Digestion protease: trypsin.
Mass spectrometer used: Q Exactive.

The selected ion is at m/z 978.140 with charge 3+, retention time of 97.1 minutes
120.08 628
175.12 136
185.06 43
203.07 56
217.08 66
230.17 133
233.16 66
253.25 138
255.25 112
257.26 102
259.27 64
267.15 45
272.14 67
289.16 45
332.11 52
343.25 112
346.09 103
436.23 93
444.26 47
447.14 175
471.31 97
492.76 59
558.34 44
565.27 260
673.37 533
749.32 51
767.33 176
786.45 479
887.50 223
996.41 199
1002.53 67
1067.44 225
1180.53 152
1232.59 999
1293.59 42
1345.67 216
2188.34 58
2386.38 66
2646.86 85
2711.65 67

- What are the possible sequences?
  [TMT6plex]-LQSDLTDDDLFFLLANDSDEFNR
Probability: 0.99

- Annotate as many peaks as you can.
  175.12 [y1] | 289.16 [y2] | 436.23 [y3] | 565.27 [y4] | 767.33 [y6] | 996.41 [y8] | 1067.44 [y9] | 1180.53 [y10] | 343.25 [b1] | 471.31 [b2] | 558.34 [b3] | 673.37 [b4] | 786.45 [b5] | 887.50 [b6] | 1002.53 [b7] | 1232.59 [b9] | 1345.67 [b10] | 272.14 [y2-NH3] | 749.32 [y6-H2O] | 185.06 [internal SD-H2O] | 203.07 [internal SD] | 217.08 [internal TD] | 332.11 [internal TDD] | 346.09 [internal DDD] | 447.14 [internal TDDD] | 120.08 [imm(F)] | 230.17 [cleaved tag]

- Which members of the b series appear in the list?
  b1, b2, b3, b4, b5, b6, b7, b9 and b10.

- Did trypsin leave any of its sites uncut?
  Missed cleavages: none.